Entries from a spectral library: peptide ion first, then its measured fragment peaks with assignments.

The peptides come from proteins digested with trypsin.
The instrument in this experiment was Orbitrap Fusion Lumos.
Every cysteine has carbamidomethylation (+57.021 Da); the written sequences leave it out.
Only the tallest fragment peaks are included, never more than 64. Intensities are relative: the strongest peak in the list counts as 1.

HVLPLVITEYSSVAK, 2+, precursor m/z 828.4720
136.073, 0.044 imm. Y
138.066, 0.033
147.113, 0.042 y1
164.118, 0.075
175.119, 0.051
183.149, 0.069 internal LP-CO
192.114, 0.029
209.140, 0.640 a2
211.144, 0.170 internal LP
218.150, 0.065 y2
231.098, 0.032 internal TE
232.111, 0.038
233.096, 0.092
237.135, 0.525 b2
260.107, 0.028
261.091, 0.198
274.123, 0.035
289.162, 0.188
310.213, 0.229 internal VLP
314.200, 0.034
324.228, 0.041 internal LPL
326.172, 0.028
332.209, 1.000 b3-H2O
350.219, 0.186 b3
374.175, 0.033
394.159, 0.024 internal TEY
395.302, 0.073
404.251, 0.043 y4
423.297, 0.179 internal VLPL
491.280, 0.063 y5
503.256, 0.024
506.334, 0.048
524.343, 0.050 internal PLVIT
560.351, 0.047 b5
615.382, 0.028
632.300, 0.043
635.374, 0.056
649.285, 0.027
653.387, 0.068 internal PLVITE
654.350, 0.125 y6
659.423, 0.104 b6
745.373, 0.184
772.508, 0.037 b7
783.383, 0.068 y7
816.445, 0.079
855.542, 0.053 b8-H2O
858.429, 0.036
860.408, 0.092
884.433, 0.140 y8
903.485, 0.028
972.496, 0.036
997.517, 0.132 y9
1002.589, 0.049 b9
1014.514, 0.030
1023.471, 0.235
1071.565, 0.025
1096.585, 0.070 y10
1122.541, 0.106
1282.568, 0.138
1306.726, 0.199 y12
1307.714, 0.199
1395.656, 0.025
1419.794, 0.103 y13
1420.810, 0.125
Assignment confidence: secure

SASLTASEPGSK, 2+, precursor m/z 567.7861
129.102, 0.068 y1-H2O
136.076, 0.041
143.118, 0.044
147.112, 0.068 y1
159.076, 0.294 b2
173.128, 0.178 internal SL-CO
175.118, 0.214
184.108, 0.047
187.071, 0.082
195.076, 0.077
201.123, 0.101 internal SL
212.103, 0.102
215.138, 0.038 internal LT
228.098, 0.225 b3-H2O
234.143, 0.040 y2
242.114, 0.054 internal PGS
246.108, 0.213 b3
261.153, 0.198
284.161, 0.052 internal SLT-H2O
292.094, 0.057
302.171, 0.045 internal SLT
313.188, 0.059
321.158, 0.039
325.667, 0.040
338.183, 0.113
341.182, 0.056 b4-H2O
355.205, 0.059
370.210, 0.056 y4-H2O
388.219, 1.000 y4
439.249, 0.084
442.231, 0.039 b5-H2O
452.223, 0.038
466.225, 0.040
479.746, 0.109 y10-H2O^2+
499.251, 0.044 y5-H2O
501.245, 0.036
515.283, 0.036
517.261, 0.050 y5
550.261, 0.131
585.298, 0.066
593.292, 0.061
604.295, 0.339 y6
650.325, 0.322
675.329, 0.478 y7
692.357, 0.042
707.350, 0.464
748.369, 0.135
758.375, 0.057 y8-H2O
776.380, 0.806 y8
808.392, 0.360
821.400, 0.051
849.415, 0.245
889.460, 0.165 y9
905.425, 0.052
906.406, 0.040
922.443, 0.114
923.434, 0.147
948.490, 0.038
949.461, 0.053
960.450, 0.073
976.500, 0.213 y10
1002.470, 0.133
1020.470, 0.101
1100.478, 0.084
Assignment confidence: secure